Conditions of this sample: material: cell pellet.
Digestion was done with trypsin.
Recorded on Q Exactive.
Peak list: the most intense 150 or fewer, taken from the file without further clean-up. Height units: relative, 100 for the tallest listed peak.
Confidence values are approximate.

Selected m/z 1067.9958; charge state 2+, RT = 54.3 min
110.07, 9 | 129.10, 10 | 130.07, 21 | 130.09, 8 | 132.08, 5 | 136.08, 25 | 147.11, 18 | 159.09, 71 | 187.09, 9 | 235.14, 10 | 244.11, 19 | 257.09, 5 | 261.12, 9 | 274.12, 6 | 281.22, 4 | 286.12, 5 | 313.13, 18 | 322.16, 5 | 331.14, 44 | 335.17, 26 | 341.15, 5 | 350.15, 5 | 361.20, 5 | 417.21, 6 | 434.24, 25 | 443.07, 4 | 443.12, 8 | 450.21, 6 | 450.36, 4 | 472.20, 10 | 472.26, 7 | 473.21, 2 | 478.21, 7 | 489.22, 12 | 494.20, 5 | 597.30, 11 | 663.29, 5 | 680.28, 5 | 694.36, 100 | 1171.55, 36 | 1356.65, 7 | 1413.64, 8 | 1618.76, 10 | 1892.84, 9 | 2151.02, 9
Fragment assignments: immonium H 110.07 | y_1-H2O 129.10 | y_1-NH3 130.09 | immonium Y 136.08 | y_1 147.11 | immonium W 159.09 | internal GW 244.11 | y_2-NH3 261.12 | b_2 274.12 | b_3-H2O 313.13 | internal WY-CO 322.16 | b_3 331.14 | y_3 335.17 | internal PDQ 341.15 | internal WY 350.15 | y_4-NH3 417.21 | y_4 434.24 | internal PDQH 478.21 | internal SGWY 494.20 | y_5 597.30 | b_5 680.28 | y_6 694.36 | y_10 1171.55 | y_12 1356.65 | y_14 1618.76
Top hit: WSGWYVNAPDQHPYVGMK - 99%
Formula: C100H135N25O26S; Calculated mass: 2133.9731 Da; Precursor mass error: +1.9 ppm; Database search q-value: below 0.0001